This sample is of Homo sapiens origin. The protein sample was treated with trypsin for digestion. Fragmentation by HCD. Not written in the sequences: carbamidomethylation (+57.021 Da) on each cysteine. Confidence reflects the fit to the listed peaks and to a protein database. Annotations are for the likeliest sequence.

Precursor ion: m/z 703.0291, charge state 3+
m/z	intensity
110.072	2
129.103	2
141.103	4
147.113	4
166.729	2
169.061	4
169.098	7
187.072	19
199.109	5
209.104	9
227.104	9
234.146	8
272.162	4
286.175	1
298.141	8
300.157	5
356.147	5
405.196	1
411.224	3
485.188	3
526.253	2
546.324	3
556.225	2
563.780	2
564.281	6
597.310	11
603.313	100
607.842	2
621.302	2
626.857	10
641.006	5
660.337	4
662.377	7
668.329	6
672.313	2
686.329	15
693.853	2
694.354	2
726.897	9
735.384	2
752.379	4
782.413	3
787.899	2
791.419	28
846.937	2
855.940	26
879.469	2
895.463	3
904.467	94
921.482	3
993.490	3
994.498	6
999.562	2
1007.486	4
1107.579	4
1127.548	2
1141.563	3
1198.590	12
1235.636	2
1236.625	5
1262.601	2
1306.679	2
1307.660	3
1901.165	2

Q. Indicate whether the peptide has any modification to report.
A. None.

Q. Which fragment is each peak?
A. 147.113 [y1+] | 234.146 [y2+] | 546.324 [y5+] | 626.857 [y11++] | 662.377 [y12++] | 726.897 [y13++] | 791.419 [y14++] | 855.940 [y15++] | 904.467 [y16++] | 603.313 [y16+++] | 641.006 [y17+++] | 187.072 [b2+] | 300.157 [b3+] | 526.253 [b5+] | 129.103 [y1-H2O+] | 782.413 [y14-H2O++] | 846.937 [y15-H2O++] | 895.463 [y16-H2O++] | 169.061 [b2-H2O+] | 272.162 [a3+] | 141.103 [internal AP-CO] | 169.098 [internal AP] | 199.109 [internal PE-CO] | 227.104 [internal PE] | 298.141 [internal EAP] | 356.147 [internal PEE] | 485.188 [internal PEEE] | 556.225 [internal PEEEA]

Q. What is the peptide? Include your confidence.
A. EGLPEEEAPRPQLDLQASK (confident)